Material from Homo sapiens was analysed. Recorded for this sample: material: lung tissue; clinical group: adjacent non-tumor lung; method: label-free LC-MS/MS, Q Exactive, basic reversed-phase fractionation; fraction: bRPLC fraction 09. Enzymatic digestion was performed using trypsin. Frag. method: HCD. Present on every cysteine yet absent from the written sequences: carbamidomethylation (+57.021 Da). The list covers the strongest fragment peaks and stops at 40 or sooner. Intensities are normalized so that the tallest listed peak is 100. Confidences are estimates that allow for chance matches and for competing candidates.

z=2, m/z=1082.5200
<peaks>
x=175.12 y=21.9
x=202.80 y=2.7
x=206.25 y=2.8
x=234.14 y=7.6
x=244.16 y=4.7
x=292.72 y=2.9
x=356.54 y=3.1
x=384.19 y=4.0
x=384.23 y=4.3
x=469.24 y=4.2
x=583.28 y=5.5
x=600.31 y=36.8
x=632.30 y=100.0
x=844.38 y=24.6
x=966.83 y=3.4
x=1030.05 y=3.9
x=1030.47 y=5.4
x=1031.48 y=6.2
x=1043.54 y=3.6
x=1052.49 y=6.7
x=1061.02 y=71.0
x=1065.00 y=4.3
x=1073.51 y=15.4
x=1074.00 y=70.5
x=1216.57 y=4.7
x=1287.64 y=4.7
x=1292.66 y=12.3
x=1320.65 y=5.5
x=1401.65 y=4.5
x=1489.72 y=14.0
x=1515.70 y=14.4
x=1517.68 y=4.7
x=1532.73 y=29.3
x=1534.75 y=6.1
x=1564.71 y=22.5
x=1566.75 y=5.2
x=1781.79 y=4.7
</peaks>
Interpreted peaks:
175.12  y1
384.19  y3-NH3
384.23  b3
583.28  b5-NH3
600.31  b5
632.30  y6
844.38  y8
1030.47  y10
1031.48  y10 M+1
1073.51  precursor-H2O++
1074.00  precursor-NH3++
1216.57  y12
1287.64  y13
1292.66  a12
1320.65  b12
1401.65  y14
1515.70  b14-NH3
1532.73  b14
1564.71  y15
Candidates: {"[Carbamyl]-ALRTDYNASVSVPDSSGPER": "fairly confident, 90%"}
PTMs: carbamylation on the N-terminus | Calculated mass: 2163.0192 Da | Precursor error: +2.9 ppm | Observed mass: 2163.025 Da